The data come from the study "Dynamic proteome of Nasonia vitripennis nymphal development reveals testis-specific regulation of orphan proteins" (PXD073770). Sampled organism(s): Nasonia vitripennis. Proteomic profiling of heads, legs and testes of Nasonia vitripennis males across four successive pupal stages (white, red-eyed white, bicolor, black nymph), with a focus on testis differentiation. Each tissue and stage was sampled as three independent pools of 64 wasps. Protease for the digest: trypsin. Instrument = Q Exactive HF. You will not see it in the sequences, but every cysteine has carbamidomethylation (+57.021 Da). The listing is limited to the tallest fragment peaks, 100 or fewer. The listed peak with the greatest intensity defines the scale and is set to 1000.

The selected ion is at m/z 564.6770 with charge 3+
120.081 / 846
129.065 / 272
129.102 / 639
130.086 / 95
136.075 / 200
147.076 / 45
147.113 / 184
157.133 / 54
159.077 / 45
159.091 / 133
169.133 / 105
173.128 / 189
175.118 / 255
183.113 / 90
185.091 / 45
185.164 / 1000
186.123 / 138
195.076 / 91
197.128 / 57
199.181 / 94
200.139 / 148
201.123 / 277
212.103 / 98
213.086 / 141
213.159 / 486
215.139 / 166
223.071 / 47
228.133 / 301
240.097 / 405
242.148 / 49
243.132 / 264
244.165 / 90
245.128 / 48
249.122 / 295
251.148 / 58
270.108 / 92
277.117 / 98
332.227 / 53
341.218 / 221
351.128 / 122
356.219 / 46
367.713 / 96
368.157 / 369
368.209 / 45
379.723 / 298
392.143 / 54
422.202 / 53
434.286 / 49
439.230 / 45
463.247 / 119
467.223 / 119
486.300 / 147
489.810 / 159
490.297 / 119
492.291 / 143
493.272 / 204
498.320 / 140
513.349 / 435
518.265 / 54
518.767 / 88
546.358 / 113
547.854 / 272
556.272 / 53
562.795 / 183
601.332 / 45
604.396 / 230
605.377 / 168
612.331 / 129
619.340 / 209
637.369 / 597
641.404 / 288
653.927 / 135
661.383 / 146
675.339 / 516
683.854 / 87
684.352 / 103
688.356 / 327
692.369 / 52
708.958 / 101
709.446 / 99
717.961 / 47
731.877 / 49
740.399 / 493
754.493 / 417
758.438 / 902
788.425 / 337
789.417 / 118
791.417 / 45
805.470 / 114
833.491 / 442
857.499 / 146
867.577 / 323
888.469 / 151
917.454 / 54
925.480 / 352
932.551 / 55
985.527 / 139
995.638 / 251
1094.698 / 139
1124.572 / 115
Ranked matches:
- EQQVIVQILQPLKR (high, 99%)
Elemental formula: C76H134N22O21
Monoisotopic mass: 1691.0094 Da
Precursor error: -0.1 ppm
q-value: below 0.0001
Stretches of unproven order: E1-Q2, P11-K13
Fragment ions: y1 (175.118) | y4 (513.349) | y5 (641.404) | y6 (754.493) | y7 (867.577) | y7++ (434.286) | y8 (995.638) | y8++ (498.320) | y9 (1094.698) | y9++ (547.854) | y10++ (604.396) | y11++ (653.927) | y12++ (717.961) | y3-NH3++ (200.139) | y8-NH3++ (489.810) | y12-NH3++ (709.446) | b2-H2O (240.097) | b3-H2O (368.157) | b4-H2O (467.223) | int(QVI) (341.218)
Looks chimeric with: KLTFFPVVPDLTGKK [z=3] - y1 (147.113) | y3 (332.227) | b4 (490.297) | y5 (546.358) | b5 (637.369) | y6 (661.383) | y7 (758.438) | b7 (833.491) | b8 (932.551)